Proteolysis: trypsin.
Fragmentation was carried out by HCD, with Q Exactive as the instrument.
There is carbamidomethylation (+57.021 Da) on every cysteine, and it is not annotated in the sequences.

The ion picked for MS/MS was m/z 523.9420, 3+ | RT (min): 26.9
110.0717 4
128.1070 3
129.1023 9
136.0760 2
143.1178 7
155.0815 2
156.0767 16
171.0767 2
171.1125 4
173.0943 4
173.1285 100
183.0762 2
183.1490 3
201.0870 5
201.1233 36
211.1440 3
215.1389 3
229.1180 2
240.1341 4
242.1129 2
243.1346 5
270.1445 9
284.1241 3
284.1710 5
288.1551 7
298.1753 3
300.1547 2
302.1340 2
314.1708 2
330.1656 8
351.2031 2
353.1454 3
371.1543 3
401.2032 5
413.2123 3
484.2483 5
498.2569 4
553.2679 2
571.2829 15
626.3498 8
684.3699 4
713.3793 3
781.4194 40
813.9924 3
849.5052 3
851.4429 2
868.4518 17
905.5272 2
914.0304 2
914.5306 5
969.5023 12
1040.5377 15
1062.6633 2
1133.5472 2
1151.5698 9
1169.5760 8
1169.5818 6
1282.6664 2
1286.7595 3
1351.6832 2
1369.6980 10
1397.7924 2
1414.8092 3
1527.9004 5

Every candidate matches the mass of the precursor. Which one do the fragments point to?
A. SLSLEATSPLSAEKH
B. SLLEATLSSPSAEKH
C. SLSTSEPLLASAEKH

A: SLSLEATSPLSAEKH.

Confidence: 0.99
Ion assignments: {"173.1285": "a2", "781.4194": "y7", "201.1233": "b2", "868.4518": "y8", "156.0767": "y1", "571.2829": "y5", "1040.5377": "y10", "969.5023": "y9", "1369.6980": "y13", "1151.5698": "y11-H2O", "270.1445": "b3-H2O", "626.3498": "PLSAEK internal", "330.1656": "SLE internal", "288.1551": "b3", "1169.5818": "y11", "201.0870": "EA internal", "284.1710": "y2", "484.2483": "y4", "243.1346": "LE internal", "401.2032": "SLEA internal", "498.2569": "PLSAE internal", "110.0717": "imm(H)", "684.3699": "y6", "183.1490": "PL-CO internal", "413.2123": "y3", "215.1389": "LE-CO internal", "211.1440": "PL internal", "284.1241": "EAT-H2O internal", "298.1753": "SPL internal", "183.0762": "EA-H2O internal", "302.1340": "EAT internal", "314.1708": "LEA internal", "1351.6832": "y13-H2O", "553.2679": "y5-H2O", "1282.6664": "y12"}